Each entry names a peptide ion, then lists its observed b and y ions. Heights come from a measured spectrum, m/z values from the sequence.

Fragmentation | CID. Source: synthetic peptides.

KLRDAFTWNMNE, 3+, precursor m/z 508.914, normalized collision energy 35
148.060(102) <y(1)>|242.186(10) <b(2)>|257.161(4) <b(4)^2+>|262.103(90) <y(2)>
292.679(4) <b(5)^2+>|366.214(30) <b(6)^2+>|393.144(10) <y(3)>|398.287(12) <b(3)>
416.737(124) <b(7)^2+>|509.777(1) <b(8)^2+>|513.314(4) <b(4)>|566.799(450) <b(9)^2+>
584.352(4) <b(5)>|632.319(994) <b(10)^2+>|642.277(13) <y(10)^2+>|689.340(1000) <b(11)^2+>
698.819(22) <y(11)^2+>|731.420(4) <b(6)>|794.314(6) <y(6)>|832.468(1) <b(7)>
941.382(1) <y(7)>|1012.419(1) <y(8)>|1132.590(1) <b(9)>

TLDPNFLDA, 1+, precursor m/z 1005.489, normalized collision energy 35
318.166(3) <y(3)>|330.166(12) <b(3)>|427.219(21) <b(4)>|465.234(2) <y(4)>
541.262(37) <b(5)>|579.277(8) <y(5)>|676.330(799) <y(6)>|688.330(438) <b(6)>
791.357(386) <y(7)>|801.414(1000) <b(7)>|904.441(2) <y(8)>|916.441(555) <b(8)>

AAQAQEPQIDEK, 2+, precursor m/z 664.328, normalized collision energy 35
271.140(130) <b(3)>|276.155(102) <y(2)>|342.177(162) <b(4)>|365.193(7) <y(6)^2+>
391.182(336) <y(3)>|470.236(211) <b(5)>|493.743(4) <y(8)^2+>|504.266(98) <y(4)>
529.262(2) <y(9)^2+>|593.291(280) <y(10)^2+>|599.278(527) <b(6)>|628.810(22) <y(11)^2+>
632.325(20) <y(5)>|696.331(5) <b(7)>|729.378(1000) <y(6)>|824.390(80) <b(8)>
858.420(580) <y(7)>|937.474(412) <b(9)>|986.479(281) <y(8)>|1052.501(163) <b(10)>
1057.516(325) <y(9)>|1181.543(95) <b(11)>|1185.575(13) <y(10)>

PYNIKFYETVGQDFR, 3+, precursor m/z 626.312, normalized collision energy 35
175.119(4) <y(1)>|219.111(2) <y(3)^2+>|261.123(71) <b(2)>|283.140(33) <y(4)^2+>
308.676(2) <b(5)^2+>|322.187(1000) <y(2)>|361.185(37) <y(6)^2+>|375.166(109) <b(3)>
382.211(10) <b(6)^2+>|411.709(34) <y(7)^2+>|437.214(85) <y(3)>|463.742(15) <b(7)^2+>
476.230(10) <y(8)^2+>|488.250(147) <b(4)>|528.263(98) <b(8)^2+>|557.762(12) <y(9)^2+>
565.273(180) <y(4)>|578.787(247) <b(9)^2+>|616.345(63) <b(5)>|622.294(143) <y(5)>
628.322(1) <b(10)^2+>|631.296(4) <y(10)^2+>|656.832(44) <b(11)^2+>|695.344(74) <y(11)^2+>
721.363(268) <y(6)>|751.886(52) <y(12)^2+>|763.414(41) <b(6)>|778.375(474) <b(13)^2+>
808.907(453) <y(13)^2+>|822.410(166) <y(7)>|851.909(10) <b(14)^2+>|890.439(154) <y(14)^2+>
926.477(42) <b(7)>|951.453(44) <y(8)>|1055.520(83) <b(8)>|1114.516(23) <y(9)>
1156.567(76) <b(9)>|1255.636(26) <b(10)>|1261.585(12) <y(10)>|1312.657(8) <b(11)>
1389.680(1) <y(11)>|1440.716(1) <b(12)>|1502.764(1) <y(12)>|1555.743(1) <b(13)>

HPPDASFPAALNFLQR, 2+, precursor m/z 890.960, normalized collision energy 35
303.178(1) <y(2)>|332.172(1) <b(3)>|416.262(3) <y(3)>|447.199(6) <b(4)>
496.235(1) <b(10)^2+>|515.296(2) <y(9)^2+>|518.236(7) <b(5)>|563.330(5) <y(4)>
588.830(22) <y(10)^2+>|605.268(2) <b(6)>|632.346(2) <y(11)^2+>|677.373(6) <y(5)>
725.378(3) <y(13)^2+>|752.336(21) <b(7)>|773.904(21) <y(14)^2+>|790.457(8) <y(6)>
822.431(1000) <y(15)^2+>|849.389(1) <b(8)>|861.494(9) <y(7)>|920.426(5) <b(9)>
932.531(4) <y(8)>|991.463(3) <b(10)>|1029.584(72) <y(9)>|1104.547(4) <b(11)>
1176.652(15) <y(10)>|1218.590(3) <b(12)>|1263.684(19) <y(11)>|1334.722(34) <y(12)>
1365.659(2) <b(13)>|1449.749(30) <y(13)>|1478.743(1) <b(14)>|1546.801(49) <y(14)>
1606.801(3) <b(15)>|1643.854(6) <y(15)>

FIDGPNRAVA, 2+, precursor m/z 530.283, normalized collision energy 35
189.123(24) <y(2)>|260.160(8) <y(3)>|261.160(154) <b(2)>|314.182(5) <y(6)^2+>
342.693(2) <y(7)^2+>|376.187(124) <b(3)>|400.206(56) <y(8)^2+>|400.706(56) <b(7)^2+>
416.262(17) <y(4)>|433.208(40) <b(4)>|436.225(72) <b(8)^2+>|456.749(23) <y(9)^2+>
485.759(1000) <b(9)^2+>|627.357(104) <y(6)>|644.304(10) <b(6)>|684.379(179) <y(7)>
799.406(690) <y(8)>|800.405(288) <b(7)>|871.442(135) <b(8)>|912.490(6) <y(9)>
970.510(16) <b(9)>

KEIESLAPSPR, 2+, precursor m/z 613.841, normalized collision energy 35
175.119(6) <y(1)>|258.145(101) <b(2)>|264.150(4) <y(5)^2+>|272.172(41) <y(2)>
294.155(11) <b(5)^2+>|320.692(1) <y(6)^2+>|359.204(40) <y(3)>|364.208(1) <y(7)^2+>
371.229(125) <b(3)>|386.216(1) <b(7)^2+>|428.730(1) <y(8)^2+>|456.257(1000) <y(4)>
478.258(3) <b(9)^2+>|500.271(113) <b(4)>|526.785(8) <b(10)^2+>|527.294(819) <y(5)>
549.793(6) <y(10)^2+>|587.304(76) <b(5)>|640.378(318) <y(6)>|700.388(239) <b(6)>
727.410(763) <y(7)>|771.425(412) <b(7)>|856.452(625) <y(8)>|868.477(18) <b(8)>
955.509(49) <b(9)>|969.536(786) <y(9)>|1052.562(9) <b(10)>|1098.579(633) <y(10)>

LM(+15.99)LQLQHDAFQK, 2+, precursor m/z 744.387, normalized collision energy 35
261.127(126) <b(2)>|275.171(90) <y(2)>|373.185(107) <y(6)^2+>|374.211(170) <b(3)>
422.240(154) <y(3)>|437.214(4) <y(7)^2+>|493.277(554) <y(4)>|498.253(23) <b(8)^2+>
502.269(187) <b(4)>|533.771(68) <b(9)^2+>|557.786(124) <y(9)^2+>|607.305(154) <b(10)^2+>
608.304(541) <y(5)>|614.328(1000) <y(10)^2+>|615.353(296) <b(5)>|671.335(315) <b(11)^2+>
687.845(261) <y(11)^2+>|873.421(506) <y(7)>|880.471(272) <b(7)>|986.505(645) <y(8)>
995.498(547) <b(8)>|1066.535(334) <b(9)>|1114.564(293) <y(9)>|1213.603(542) <b(10)>
1227.648(500) <y(10)>|1341.662(396) <b(11)>|1374.683(5) <y(11)>

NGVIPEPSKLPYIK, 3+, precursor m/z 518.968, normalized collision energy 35
147.113(2) <y(1)>|172.072(33) <b(2)>|212.134(22) <y(3)^2+>|260.197(8) <y(2)>
271.140(305) <b(3)>|317.202(4) <y(5)^2+>|381.250(4) <y(6)^2+>|384.224(85) <b(4)>
423.260(8) <y(3)>|473.292(71) <y(8)^2+>|481.277(89) <b(5)>|520.313(1) <y(4)>
537.813(7) <y(9)^2+>|566.822(1) <b(11)^2+>|586.340(1000) <y(10)^2+>|610.320(10) <b(6)>
633.397(11) <y(5)>|642.882(945) <y(11)^2+>|648.353(31) <b(12)^2+>|692.416(296) <y(12)^2+>
704.895(9) <b(13)^2+>|720.927(72) <y(13)^2+>|761.492(7) <y(6)>|794.404(25) <b(8)>
848.524(9) <y(7)>|922.499(4) <b(9)>|945.577(5) <y(8)>|1035.583(1) <b(10)>

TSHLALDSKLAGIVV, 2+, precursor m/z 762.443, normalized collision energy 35
217.155(6) <y(2)>|326.146(19) <b(3)>|330.239(3) <y(3)>|350.242(1) <y(7)^2+>
387.260(9) <y(4)>|413.209(1) <b(8)^2+>|439.230(42) <b(4)>|451.271(1) <y(9)^2+>
458.297(8) <y(5)>|477.256(3) <b(9)^2+>|507.813(2) <y(10)^2+>|510.267(51) <b(5)>
533.798(5) <b(10)^2+>|543.332(3) <y(11)^2+>|569.317(19) <b(11)^2+>|571.381(12) <y(6)>
597.828(79) <b(12)^2+>|623.351(100) <b(6)>|654.370(967) <b(13)^2+>|668.403(153) <y(13)^2+>
699.476(20) <y(7)>|703.904(1000) <b(14)^2+>|711.919(16) <y(14)^2+>|738.378(75) <b(7)>
786.508(49) <y(8)>|825.410(28) <b(8)>|901.535(60) <y(9)>|953.505(24) <b(9)>
1014.619(58) <y(10)>|1066.589(34) <b(10)>|1085.656(78) <y(11)>|1137.626(81) <b(11)>
1194.648(21) <b(12)>|1198.741(17) <y(12)>|1307.732(83) <b(13)>|1335.799(3) <y(13)>
1406.800(2) <b(14)>

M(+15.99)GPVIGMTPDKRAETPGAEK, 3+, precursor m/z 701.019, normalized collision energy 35
205.064(5) <b(2)>|251.137(2) <y(5)^2+>|276.155(4) <y(2)>|301.661(3) <y(6)^2+>
302.117(13) <b(3)>|347.193(4) <y(3)>|366.182(5) <y(7)^2+>|401.185(54) <b(4)>
404.214(4) <y(4)>|501.267(25) <y(5)>|514.269(117) <b(5)>|543.799(389) <y(10)^2+>
571.291(22) <b(6)>|572.280(17) <b(11)^2+>|601.312(28) <y(11)^2+>|602.314(27) <y(6)>
649.839(43) <y(12)^2+>|650.331(46) <b(12)^2+>|731.357(13) <y(7)>|750.371(6) <b(14)^2+>
765.883(63) <y(14)^2+>|794.393(1000) <y(15)^2+>|802.394(16) <y(8)>|803.379(19) <b(8)>
849.421(4) <b(16)^2+>|850.935(337) <y(16)^2+>|877.932(4) <b(17)^2+>|900.432(39) <b(9)>
900.470(39) <y(17)^2+>|913.450(19) <b(18)^2+>|948.996(147) <y(18)^2+>|958.495(8) <y(9)>
977.507(76) <y(19)^2+>|977.972(76) <b(19)^2+>|1015.459(60) <b(10)>|1086.590(17) <y(10)>
1143.554(1) <b(11)>|1201.617(2) <y(11)>|1298.670(2) <y(12)>|1299.655(2) <b(12)>
1399.718(1) <y(13)>|1587.780(1) <y(15)>|1600.782(1) <b(15)>

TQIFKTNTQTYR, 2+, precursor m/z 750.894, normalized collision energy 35
230.114(154) <b(2)>|338.182(27) <y(2)>|343.198(208) <b(3)>|360.208(11) <b(6)^2+>
417.229(27) <b(7)^2+>|439.230(53) <y(3)>|442.217(12) <y(7)^2+>|467.753(4) <b(8)^2+>
490.266(128) <b(4)>|506.265(146) <y(8)^2+>|531.783(8) <b(9)^2+>|567.289(68) <y(4)>
579.799(186) <y(9)^2+>|582.306(7) <b(10)^2+>|618.361(60) <b(5)>|636.341(556) <y(10)^2+>
663.838(33) <b(11)^2+>|668.336(133) <y(5)>|700.370(61) <y(11)^2+>|719.409(339) <b(6)>
782.379(237) <y(6)>|833.452(28) <b(7)>|883.427(1000) <y(7)>|934.499(15) <b(8)>
1011.522(500) <y(8)>|1062.558(7) <b(9)>|1158.590(586) <y(9)>|1163.605(36) <b(10)>
1271.674(255) <y(10)>|1326.669(74) <b(11)>

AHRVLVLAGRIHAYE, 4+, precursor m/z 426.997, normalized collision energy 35
148.060(95) <y(1)>|155.429(1) <b(4)^3+>|183.106(14) <b(3)^2+>|193.124(2) <b(5)^3+>
209.103(23) <b(2)>|226.147(2) <b(6)^3+>|232.640(22) <b(4)^2+>|260.114(4) <y(4)^2+>
263.473(2) <y(6)^3+>|263.841(1) <b(7)^3+>|282.480(3) <y(7)^3+>|287.520(1) <b(8)^3+>
289.182(125) <b(5)^2+>|306.159(2) <y(8)^3+>|306.527(2) <b(9)^3+>|311.124(141) <y(2)>
365.204(39) <b(3)>|376.877(13) <y(10)^3+>|382.161(35) <y(3)>|395.258(126) <b(7)^2+>
396.256(37) <b(11)^3+>|414.572(16) <y(11)^3+>|430.777(76) <b(8)^2+>|441.942(1000) <b(12)^3+>
447.594(3) <y(12)^3+>|458.735(52) <y(8)^2+>|459.288(52) <b(9)^2+>|464.273(32) <b(4)>
499.628(69) <y(13)^3+>|515.277(111) <y(9)^2+>|519.220(12) <y(4)>|537.338(33) <b(10)^2+>
545.314(148) <y(14)^3+>|564.812(119) <y(10)^2+>|577.357(41) <b(5)>|593.880(168) <b(11)^2+>
621.354(33) <y(11)^2+>|632.304(4) <y(5)>|662.410(185) <b(12)^2+>|670.888(10) <y(12)^2+>
676.425(64) <b(6)>|697.928(235) <b(13)^2+>|779.460(1) <b(14)^2+>|788.405(1) <y(6)>
789.509(10) <b(7)>|817.468(1) <y(14)^2+>|845.426(5) <y(7)>|860.547(2) <b(8)>
916.464(7) <y(8)>|917.568(4) <b(9)>|1029.548(1) <y(9)>

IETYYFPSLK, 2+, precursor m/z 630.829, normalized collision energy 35
243.134(240) <b(2)>|260.197(3) <y(2)>|344.182(85) <b(3)>|347.229(16) <y(3)>
377.710(1) <y(6)^2+>|444.282(225) <y(4)>|459.242(6) <y(7)^2+>|507.245(47) <b(4)>
509.766(101) <y(8)^2+>|574.287(17) <y(9)^2+>|591.350(265) <y(5)>|670.308(90) <b(5)>
754.413(436) <y(6)>|817.377(97) <b(6)>|914.429(13) <b(7)>|917.477(237) <y(7)>
1001.461(11) <b(8)>|1018.524(1000) <y(8)>|1114.546(27) <b(9)>|1147.567(40) <y(9)>